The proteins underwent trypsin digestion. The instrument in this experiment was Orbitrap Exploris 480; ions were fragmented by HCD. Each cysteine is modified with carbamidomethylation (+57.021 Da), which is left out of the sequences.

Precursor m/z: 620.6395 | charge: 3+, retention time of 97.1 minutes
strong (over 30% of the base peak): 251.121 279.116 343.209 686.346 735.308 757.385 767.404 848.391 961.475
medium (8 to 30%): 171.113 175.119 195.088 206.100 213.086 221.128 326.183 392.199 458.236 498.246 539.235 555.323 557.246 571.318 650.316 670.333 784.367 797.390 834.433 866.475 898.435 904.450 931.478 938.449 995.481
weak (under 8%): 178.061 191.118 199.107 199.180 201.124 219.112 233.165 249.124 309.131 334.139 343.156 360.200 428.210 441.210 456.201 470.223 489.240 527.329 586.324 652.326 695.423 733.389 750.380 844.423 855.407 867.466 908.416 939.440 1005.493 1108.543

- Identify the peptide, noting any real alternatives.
  GHNFTLNATFADIDPAR 99%

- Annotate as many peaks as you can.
  175.119: y1
343.209: y3
458.236: y4
571.318: y5
686.346: y6
757.385: y7
904.450: y8
1005.493: y9
652.326: y12^2+
195.088: b2
309.131: b3
456.201: b4
557.246: b5
670.333: b6
784.367: b7
855.407: b8
428.210: b8^2+
326.183: y3-NH3
441.210: y4-NH3
539.235: b5-H2O
938.449: b9-H2O
939.440: b9-NH3
470.223: b9-NH3^2+
334.139: int FAD
Looks chimeric with: RVEGLPDVPTFGEM[+15.9949]GLK/3 at m/z 620.99, with b5 555.323, y6 650.316, b7 767.404, y7 797.390, b8 866.475, y8 898.435, y9 995.481